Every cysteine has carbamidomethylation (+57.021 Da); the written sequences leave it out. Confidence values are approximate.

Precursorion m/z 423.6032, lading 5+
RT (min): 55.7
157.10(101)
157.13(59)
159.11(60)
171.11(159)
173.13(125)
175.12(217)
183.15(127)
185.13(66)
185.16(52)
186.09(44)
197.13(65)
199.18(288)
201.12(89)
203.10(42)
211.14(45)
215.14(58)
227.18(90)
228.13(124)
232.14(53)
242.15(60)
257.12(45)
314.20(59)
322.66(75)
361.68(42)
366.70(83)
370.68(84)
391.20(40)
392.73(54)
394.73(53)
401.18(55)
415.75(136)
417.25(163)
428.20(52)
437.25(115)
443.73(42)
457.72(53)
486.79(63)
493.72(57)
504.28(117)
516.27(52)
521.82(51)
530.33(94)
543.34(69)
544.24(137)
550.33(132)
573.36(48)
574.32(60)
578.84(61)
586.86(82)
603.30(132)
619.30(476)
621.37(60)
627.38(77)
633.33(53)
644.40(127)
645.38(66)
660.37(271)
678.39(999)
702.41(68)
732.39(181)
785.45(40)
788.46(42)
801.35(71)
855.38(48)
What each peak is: 175.12 y1; 232.14 y2; 361.68 y6-H2O(2+); 370.68 y6(2+); 401.18 b7(2+); 428.20 y7(2+); 457.72 b8(2+); 493.72 y8(2+); 516.27 y4; 544.24 y9(2+); 603.30 y5; 801.35 b7; 855.38 y7
Peptide: HKN[+0.9840]GAYEIITMDHSFHGR, 0.90
Elemental formula: C92H136N28O28S
Calculated monoisotopic mass: 2112.9800 Da
Explained intensity: 15%
Bond coverage: 10 of 17
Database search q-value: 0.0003
Species: Cupriavidus metallidurans
Observed mass: 2112.980 Da

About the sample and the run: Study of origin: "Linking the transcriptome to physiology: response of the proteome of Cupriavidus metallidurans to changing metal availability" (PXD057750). The sample derives from Cupriavidus metallidurans CH34. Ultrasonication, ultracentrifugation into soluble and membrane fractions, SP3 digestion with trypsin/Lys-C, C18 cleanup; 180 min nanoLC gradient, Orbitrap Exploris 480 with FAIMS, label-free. Conditions of this sample: medium: Tris-buffered mineral salt medium with sodium gluconate. The proteins had been digested by trypsin. The mass spectrometer used was Orbitrap Exploris 480, with HCD as the fragmentation method.